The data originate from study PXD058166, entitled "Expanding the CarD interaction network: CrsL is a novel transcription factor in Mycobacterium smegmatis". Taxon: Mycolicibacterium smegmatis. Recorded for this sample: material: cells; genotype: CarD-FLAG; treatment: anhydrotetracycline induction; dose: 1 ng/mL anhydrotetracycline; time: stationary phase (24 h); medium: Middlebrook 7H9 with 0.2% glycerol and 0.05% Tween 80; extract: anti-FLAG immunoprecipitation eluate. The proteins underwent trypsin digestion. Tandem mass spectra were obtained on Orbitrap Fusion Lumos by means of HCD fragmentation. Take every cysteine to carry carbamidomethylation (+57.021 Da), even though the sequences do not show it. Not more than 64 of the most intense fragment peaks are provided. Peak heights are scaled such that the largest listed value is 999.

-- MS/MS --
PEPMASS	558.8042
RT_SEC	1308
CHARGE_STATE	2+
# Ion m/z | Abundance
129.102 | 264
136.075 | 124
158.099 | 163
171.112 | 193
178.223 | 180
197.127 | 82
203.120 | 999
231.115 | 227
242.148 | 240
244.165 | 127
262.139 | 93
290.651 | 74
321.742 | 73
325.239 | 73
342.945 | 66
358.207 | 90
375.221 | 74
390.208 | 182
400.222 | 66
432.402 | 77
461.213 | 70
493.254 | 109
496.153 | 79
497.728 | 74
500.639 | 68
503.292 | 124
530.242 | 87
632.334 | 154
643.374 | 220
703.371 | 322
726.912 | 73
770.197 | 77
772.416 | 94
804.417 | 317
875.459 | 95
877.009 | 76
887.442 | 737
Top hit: LGAATAELSQR
How sure: 0.99
Other candidates: none close
Modifications: none; Matched intensity: 28%; Bond coverage: 7 of 10; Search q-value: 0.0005; From protein: RNA polymerase sigma-F factor (MSMEG_1804, A0QTD8); Protein's organism: Mycolicibacterium smegmatis; Measured neutral mass: 1115.594 Da; Residues whose order the peaks leave open: L1-G2, S9-R11
Explained peaks: 703.37: y6 | 804.42: y7 | 242.15: b3 | 171.11: b2 | 390.21: y3 | 632.33: y5 | 503.29: y4 | 493.25: y10-H2O++ | 875.46: y8
Probably co-isolated: MVDETLANPK (2+, m/z 559.28): 231.12: b2 | 244.17: y2 | 358.21: y3 | 643.37: y6 | 772.42: y7 | 887.44: y8